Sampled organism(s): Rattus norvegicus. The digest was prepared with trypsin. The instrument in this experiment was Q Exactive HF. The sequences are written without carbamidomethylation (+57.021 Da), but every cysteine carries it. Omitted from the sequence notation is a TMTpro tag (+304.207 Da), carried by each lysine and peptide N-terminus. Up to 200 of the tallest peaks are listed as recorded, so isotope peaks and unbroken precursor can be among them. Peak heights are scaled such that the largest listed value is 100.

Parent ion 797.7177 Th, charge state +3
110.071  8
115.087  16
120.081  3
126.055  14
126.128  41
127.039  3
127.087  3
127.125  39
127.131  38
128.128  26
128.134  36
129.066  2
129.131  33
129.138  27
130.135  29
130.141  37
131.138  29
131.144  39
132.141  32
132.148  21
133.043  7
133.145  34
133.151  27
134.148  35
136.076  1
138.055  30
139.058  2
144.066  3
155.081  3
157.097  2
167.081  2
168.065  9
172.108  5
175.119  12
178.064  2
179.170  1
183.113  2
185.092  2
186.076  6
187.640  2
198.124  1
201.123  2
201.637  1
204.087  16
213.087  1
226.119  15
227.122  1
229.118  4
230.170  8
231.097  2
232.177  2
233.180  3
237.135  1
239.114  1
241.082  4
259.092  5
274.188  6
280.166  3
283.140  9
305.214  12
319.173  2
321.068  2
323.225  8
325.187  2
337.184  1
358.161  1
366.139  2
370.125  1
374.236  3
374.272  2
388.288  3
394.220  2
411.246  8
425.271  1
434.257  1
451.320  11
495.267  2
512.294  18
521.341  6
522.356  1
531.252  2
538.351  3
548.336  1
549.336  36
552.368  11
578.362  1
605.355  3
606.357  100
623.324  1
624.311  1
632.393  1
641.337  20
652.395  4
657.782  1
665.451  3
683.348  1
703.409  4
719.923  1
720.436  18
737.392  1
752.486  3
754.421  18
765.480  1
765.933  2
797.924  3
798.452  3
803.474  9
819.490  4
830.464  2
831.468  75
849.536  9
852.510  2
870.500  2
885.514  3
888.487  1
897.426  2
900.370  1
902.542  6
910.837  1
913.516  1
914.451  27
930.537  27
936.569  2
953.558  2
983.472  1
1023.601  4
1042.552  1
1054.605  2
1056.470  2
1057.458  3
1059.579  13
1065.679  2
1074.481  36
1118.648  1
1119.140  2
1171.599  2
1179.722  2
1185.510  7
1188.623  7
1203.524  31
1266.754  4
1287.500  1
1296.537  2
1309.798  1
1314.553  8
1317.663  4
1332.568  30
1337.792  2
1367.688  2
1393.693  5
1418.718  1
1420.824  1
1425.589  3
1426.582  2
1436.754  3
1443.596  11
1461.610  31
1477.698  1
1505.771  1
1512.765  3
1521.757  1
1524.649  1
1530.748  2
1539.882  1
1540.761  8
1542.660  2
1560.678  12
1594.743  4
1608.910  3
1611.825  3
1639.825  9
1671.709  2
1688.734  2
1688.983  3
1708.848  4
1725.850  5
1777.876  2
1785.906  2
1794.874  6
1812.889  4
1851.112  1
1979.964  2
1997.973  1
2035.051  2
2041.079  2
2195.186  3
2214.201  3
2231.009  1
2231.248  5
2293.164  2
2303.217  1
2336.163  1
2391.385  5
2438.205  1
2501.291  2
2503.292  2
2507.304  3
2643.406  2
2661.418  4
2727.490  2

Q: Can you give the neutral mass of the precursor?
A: The value is 2390.131 Da, the product of (m/z − 1.00728) and 3.

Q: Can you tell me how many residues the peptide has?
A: 17 residues in total.

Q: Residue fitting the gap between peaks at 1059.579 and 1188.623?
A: The two peaks differ by 129.044; this matches glutamate (E), residue mass 129.043.

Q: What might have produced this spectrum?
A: PFGPQVEEECCLETHVR
Probability: 99%

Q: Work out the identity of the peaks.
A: 606.36 b(3), 831.47 b(5), 126.13 reporter, 127.13 reporter, 131.14 reporter, 127.13 reporter, 130.14 reporter, 128.13 reporter, 1074.48 y(8), 549.34 b(2), 134.15 reporter, 133.15 reporter, 129.13 reporter, 132.14 reporter, 1203.52 y(9), 1461.61 y(11), 1332.57 y(10), 131.14 reporter, 130.14 reporter, 129.14 reporter, 914.45 y(7), 133.15 reporter, 930.54 b(6), 128.13 reporter, 132.15 reporter, 641.34 y(5), 512.29 y(4), 754.42 y(6), 226.12 PQ internal, 1059.58 b(7), 1560.68 y(12), 175.12 y(1), 305.21 intact tag, 1443.60 y(11)-18, 803.47 a(5), 283.14 GPQ internal, 110.07 immonium H, 411.25 y(3), 1314.55 y(10)-18, 1185.51 y(9)-18, 133.04 immonium C(cam), 1188.62 b(8), 902.54 a(6), 521.34 a(2), 274.19 y(2), 259.09 EE internal, 1317.66 b(9), 703.41 b(4), 229.12 VE internal, 241.08 EE-18 internal, 120.08 immonium F, 1057.46 y(8)-17, 155.08 GP internal, 127.09 GP-28 internal, 231.10 ET internal, 394.22 y(3)-17, 321.07 CC internal, 201.12 VE-28 internal, 1688.73 y(13), 1056.47 y(8)-18, 897.43 y(7)-17, 1542.66 y(12)-18, 325.19 PQV internal, 495.27 y(4)-17, 1671.71 y(13)-17, 1171.60 b(8)-17, 374.27 a(1), 198.12 PQ-28 internal, 623.32 y(5)-18, 239.11 TH internal, 913.52 b(6)-17, 1042.55 b(7)-17, 227.12 PQ internal M+1, 358.16 VEE internal, 213.09 ET-18 internal, 237.14 HV internal, 578.36 a(3), 1477.70 b(10), 657.78 y(10)-18(2+), 624.31 y(5)-17, 737.39 y(6)-17